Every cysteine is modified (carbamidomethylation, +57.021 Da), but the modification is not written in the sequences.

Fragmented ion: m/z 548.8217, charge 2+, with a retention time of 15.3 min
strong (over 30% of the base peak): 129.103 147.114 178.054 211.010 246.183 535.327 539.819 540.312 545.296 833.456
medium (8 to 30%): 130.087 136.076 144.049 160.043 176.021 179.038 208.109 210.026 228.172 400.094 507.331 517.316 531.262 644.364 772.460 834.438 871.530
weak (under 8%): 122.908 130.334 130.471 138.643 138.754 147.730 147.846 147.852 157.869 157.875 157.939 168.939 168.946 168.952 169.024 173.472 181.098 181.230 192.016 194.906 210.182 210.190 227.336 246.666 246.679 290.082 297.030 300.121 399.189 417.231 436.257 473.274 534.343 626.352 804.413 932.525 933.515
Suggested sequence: QPVKVPSDVK
Assignment confidence: almost certain
Mods: none
Precursor error: +0.0 ppm
Explained intensity: 59%
Backbone bonds with an ion: 6 of 9
Observed mass: 1095.629 Da
Order not fixed by the main ion series: Q1-P2, P6-D8
Peaks accounted for: 147.114 is y1, 246.183 is y2, 545.296 is y5, 644.364 is y6, 772.460 is y7, 871.530 is y8, 129.103 is y1-H2O, 130.087 is y1-NH3, 228.172 is y2-H2O, 626.352 is y6-H2O, 208.109 is b2-H2O, 436.257 is b4-NH3, 534.343 is b5-H2O, 535.327 is b5-NH3, 833.456 is b8-H2O, 834.438 is b8-NH3, 417.231 is b8-H2O(2+), 932.525 is b9-H2O, 933.515 is b9-NH3, 539.819 is prec-H2O(2+), 540.312 is prec-NH3(2+), 300.121 is int. PSD, 399.189 is int. VPSD

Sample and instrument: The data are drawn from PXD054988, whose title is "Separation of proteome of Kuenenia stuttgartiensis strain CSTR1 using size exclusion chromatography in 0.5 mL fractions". The sample was taken from Candidatus Kuenenia stuttgartensis. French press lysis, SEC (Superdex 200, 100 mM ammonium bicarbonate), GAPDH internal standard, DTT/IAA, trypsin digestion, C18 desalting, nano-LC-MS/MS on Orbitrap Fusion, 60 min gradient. Conditions of this sample: run type: fraction series; strain: CSTR1; material: cell extract; extract: size exclusion fraction F4 (0.5 mL); fraction: F4. For digestion, trypsin was used. Note that the data were acquired on Orbitrap Fusion with HCD fragmentation.